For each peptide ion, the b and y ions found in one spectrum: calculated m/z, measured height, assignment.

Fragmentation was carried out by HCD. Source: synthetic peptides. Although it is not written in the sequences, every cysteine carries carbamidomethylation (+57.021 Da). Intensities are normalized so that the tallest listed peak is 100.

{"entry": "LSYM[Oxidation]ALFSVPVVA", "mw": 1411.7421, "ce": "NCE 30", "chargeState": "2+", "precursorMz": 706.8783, "peaks": [[189.123,74,"y2"],[201.123,2,"b2"],[288.192,3,"y3"],[385.245,100,"y4"],[484.313,6,"y5"],[511.222,6,"b4"],[582.259,28,"b5"],[695.343,22,"b6"],[718.413,3,"y7"],[842.412,15,"b7"],[929.444,11,"b8"],[1028.512,23,"b9"],[1224.633,3,"b11"]]}

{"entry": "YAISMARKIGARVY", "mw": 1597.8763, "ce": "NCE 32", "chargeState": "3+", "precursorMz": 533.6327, "peaks": [[182.081,8,"y1"],[235.108,29,"b2"],[348.192,1,"b3"],[517.317,6,"y9(2+)"],[565.309,6,"y5"],[582.837,17,"y10(2+)"],[626.353,87,"y11(2+)"],[678.393,2,"y6"],[682.895,100,"y12(2+)"],[709.408,1,"b13(2+)"],[718.414,53,"y13(2+)"],[806.488,1,"y7"]]}

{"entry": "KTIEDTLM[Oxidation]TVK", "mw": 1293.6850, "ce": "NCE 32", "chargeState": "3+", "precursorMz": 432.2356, "peaks": [[147.113,68,"y1"],[230.150,10,"b2"],[246.181,27,"y2"],[304.178,6,"y5(2+)"],[343.234,21,"b3"],[344.679,3,"b6(2+)"],[347.229,33,"y3"],[354.702,2,"y6(2+)"],[472.277,19,"b4"],[494.264,100,"y4"],[587.304,43,"b5"],[607.348,44,"y5"],[688.351,31,"b6"],[708.396,12,"y6"],[801.435,6,"b7"],[823.423,4,"y7"]]}

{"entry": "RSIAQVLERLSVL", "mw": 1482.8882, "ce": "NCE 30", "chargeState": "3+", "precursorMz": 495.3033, "peaks": [[132.102,77,"y1"],[231.170,11,"y2"],[278.664,18,"b5(2+)"],[357.224,17,"b3"],[428.262,37,"b4"],[527.312,13,"b9(2+)"],[556.320,79,"b5"],[583.854,10,"b10(2+)"],[627.370,100,"b11(2+)"],[655.389,35,"b6"],[676.904,92,"b12(2+)"],[716.430,51,"y6"],[829.514,52,"y7"],[928.583,18,"y8"]]}

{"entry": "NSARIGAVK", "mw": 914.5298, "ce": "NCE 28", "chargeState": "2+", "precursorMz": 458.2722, "peaks": [[147.113,65,"y1"],[202.082,6,"b2"],[244.166,28,"y5(2+)"],[246.181,16,"y2"],[273.119,2,"b3"],[300.167,1,"b6(2+)"],[317.218,4,"y3"],[335.685,8,"b7(2+)"],[357.735,4,"y7(2+)"],[374.240,7,"y4"],[385.219,2,"b8(2+)"],[401.251,19,"y8(2+)"],[429.220,6,"b4"],[487.324,5,"y5"],[542.305,4,"b5"],[599.326,7,"b6"],[670.363,76,"b7"],[714.462,18,"y7"],[769.432,100,"b8"],[801.494,10,"y8"]]}

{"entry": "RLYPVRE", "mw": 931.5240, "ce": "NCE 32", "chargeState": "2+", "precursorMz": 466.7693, "peaks": [[148.060,15,"y1"],[265.658,6,"b4(2+)"],[270.192,10,"b2"],[304.162,8,"y2"],[393.243,54,"b6(2+)"],[433.256,100,"b3"],[500.283,50,"y4"],[629.377,71,"b5"],[663.346,73,"y5"],[776.430,65,"y6"]]}

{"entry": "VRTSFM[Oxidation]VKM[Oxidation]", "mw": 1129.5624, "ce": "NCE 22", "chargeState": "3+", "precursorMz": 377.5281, "peaks": [[166.053,13,"y1"],[197.112,5,"y3(2+)"],[222.632,3,"b4(2+)"],[256.177,5,"b2"],[270.630,16,"y4(2+)"],[294.148,32,"y2"],[296.166,8,"b5(2+)"],[344.164,16,"y5(2+)"],[357.224,5,"b3"],[369.684,21,"b6(2+)"],[393.217,87,"y3"],[438.204,3,"y7(2+)"],[444.257,89,"b4"],[516.254,18,"y8(2+)"],[540.252,89,"y4"],[591.325,100,"b5"],[687.320,8,"y5"],[738.360,11,"b6"],[837.429,5,"b7"]]}

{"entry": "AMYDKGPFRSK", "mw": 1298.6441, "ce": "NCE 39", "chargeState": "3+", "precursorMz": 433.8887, "peaks": [[147.113,13,"y1"],[203.085,4,"b2"],[234.145,4,"y2"],[317.687,5,"y5(2+)"],[346.198,7,"y6(2+)"],[390.246,5,"y3"],[410.245,10,"y7(2+)"],[467.759,6,"y8(2+)"],[537.314,8,"y4"],[549.291,5,"y9(2+)"],[634.367,34,"y5"],[691.389,100,"y6"],[819.484,22,"y7"],[934.510,13,"y8"],[1097.574,1,"y9"]]}

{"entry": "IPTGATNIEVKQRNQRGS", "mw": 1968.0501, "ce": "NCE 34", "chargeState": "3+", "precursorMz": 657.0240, "peaks": [[211.144,6,"b2"],[319.172,3,"y3"],[423.220,2,"y7(2+)"],[536.802,9,"y9(2+)"],[601.323,14,"y10(2+)"],[655.341,2,"b7"],[657.865,15,"y11(2+)"],[714.887,14,"y12(2+)"],[765.411,26,"y13(2+)"],[800.929,9,"y14(2+)"],[829.440,77,"y15(2+)"],[845.434,2,"y7"],[879.964,100,"y16(2+)"],[897.468,2,"b9"],[928.490,28,"y17(2+)"]]}

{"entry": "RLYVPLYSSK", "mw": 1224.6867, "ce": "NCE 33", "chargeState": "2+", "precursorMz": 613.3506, "peaks": [[147.113,33,"y1"],[234.145,45,"y2"],[270.192,2,"b2"],[315.192,18,"b5(2+)"],[321.177,46,"y3"],[371.734,3,"b6(2+)"],[433.256,9,"b3"],[453.266,2,"b7(2+)"],[484.240,29,"y4"],[496.782,3,"b8(2+)"],[532.324,69,"b4"],[597.324,4,"y5"],[629.377,4,"b5"],[694.377,30,"y6"],[742.461,100,"b6"],[793.445,3,"y7"],[905.524,44,"b7"],[956.509,3,"y8"],[992.556,30,"b8"],[1069.593,2,"y9"],[1079.588,18,"b9"]]}

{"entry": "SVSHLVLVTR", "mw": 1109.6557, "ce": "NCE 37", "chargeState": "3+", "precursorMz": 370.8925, "peaks": [[175.119,71,"y1"],[187.108,10,"b2"],[276.167,40,"y2"],[375.235,53,"y3"],[411.199,22,"b4"],[419.269,7,"y7(2+)"],[462.785,2,"y8(2+)"],[488.319,69,"y4"],[524.283,18,"b5"],[587.388,84,"y5"],[623.351,5,"b6"],[700.472,100,"y6"],[837.531,3,"y7"]]}

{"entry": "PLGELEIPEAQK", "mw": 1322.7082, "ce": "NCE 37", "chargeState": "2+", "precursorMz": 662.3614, "peaks": [[147.113,8,"y1"],[211.144,25,"b2"],[268.166,18,"b3"],[275.171,8,"y2"],[346.208,24,"y3"],[397.208,20,"b4"],[475.251,4,"y4"],[510.292,6,"b5"],[572.304,100,"y5"],[639.335,13,"b6"],[685.388,13,"y6"],[752.419,5,"b7"],[814.430,6,"y7"],[927.515,5,"y8"],[1113.579,7,"y10"],[1226.663,2,"y11"]]}

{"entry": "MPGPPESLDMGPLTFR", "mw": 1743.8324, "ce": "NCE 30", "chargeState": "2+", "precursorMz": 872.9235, "peaks": [[175.119,11,"y1"],[229.101,7,"b2"],[286.122,10,"b3"],[322.187,5,"y2"],[383.175,7,"b4"],[423.235,5,"y3"],[609.270,4,"b6"],[633.372,8,"y5"],[681.840,9,"y12(2+)"],[690.393,18,"y6"],[730.366,100,"y13(2+)"],[758.877,11,"y14(2+)"],[807.403,37,"y15(2+)"],[809.386,1,"b8"],[821.434,37,"y7"],[924.413,5,"b9"],[936.461,20,"y8"],[1049.545,13,"y9"],[1136.577,21,"y10"],[1265.620,11,"y11"],[1362.672,46,"y12"],[1459.725,6,"y13"],[1516.746,21,"y14"]]}

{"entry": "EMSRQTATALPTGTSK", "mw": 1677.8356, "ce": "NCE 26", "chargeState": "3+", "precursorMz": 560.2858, "peaks": [[295.661,23,"y6(2+)"],[352.203,4,"y7(2+)"],[367.169,1,"b6(2+)"],[392.214,3,"y4"],[402.687,2,"b7(2+)"],[453.211,6,"b8(2+)"],[488.729,6,"b9(2+)"],[493.262,4,"y5"],[545.271,1,"b10(2+)"],[590.314,100,"y6"],[703.398,14,"y7"],[709.884,8,"y14(2+)"],[733.330,2,"b6"],[774.436,12,"y8"],[804.367,6,"b7"],[875.483,15,"y9"],[905.415,3,"b8"],[946.520,2,"y10"],[976.452,21,"b9"],[1089.536,6,"b10"]]}